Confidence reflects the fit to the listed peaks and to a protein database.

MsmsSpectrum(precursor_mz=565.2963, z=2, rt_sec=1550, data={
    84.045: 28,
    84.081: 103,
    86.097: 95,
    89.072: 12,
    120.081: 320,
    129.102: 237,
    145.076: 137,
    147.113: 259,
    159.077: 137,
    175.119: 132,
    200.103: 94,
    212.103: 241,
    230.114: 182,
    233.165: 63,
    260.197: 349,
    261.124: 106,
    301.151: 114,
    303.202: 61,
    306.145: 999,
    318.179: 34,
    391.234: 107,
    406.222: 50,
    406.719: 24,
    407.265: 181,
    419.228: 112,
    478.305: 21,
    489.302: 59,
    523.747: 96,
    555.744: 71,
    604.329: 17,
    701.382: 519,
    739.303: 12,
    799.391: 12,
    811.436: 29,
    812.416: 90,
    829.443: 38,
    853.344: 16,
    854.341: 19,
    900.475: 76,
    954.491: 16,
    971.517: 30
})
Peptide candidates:
- ASAAQPDSVGVK (99%)
PTMs: none; Error: +0.5 ppm; Matched intensity: 43%; Precursor neutral mass: 1128.578 Da
Assignments: 84.045 -> immonium Q-NH3, 84.081 -> immonium K-NH3, 129.102 -> y1-H2O, 147.113 -> y1, 159.077 -> b2, 212.103 -> b3-H2O, 230.114 -> b3, 301.151 -> b4, 303.202 -> y3, 406.222 -> y8-H2O++, 489.302 -> y5, 604.329 -> y6, 701.382 -> y7, 811.436 -> y8-H2O, 812.416 -> y8-NH3, 829.443 -> y8, 900.475 -> y9, 954.491 -> y10-NH3, 971.517 -> y10

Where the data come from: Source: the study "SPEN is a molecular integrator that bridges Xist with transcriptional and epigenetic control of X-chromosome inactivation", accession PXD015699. Organism of origin: Mus musculus. The sample: material: nuclear extract; extract: GFP-trap immunoprecipitate. Digestion enzyme: trypsin. Data were collected with HCD fragmentation on Q Exactive HF-X.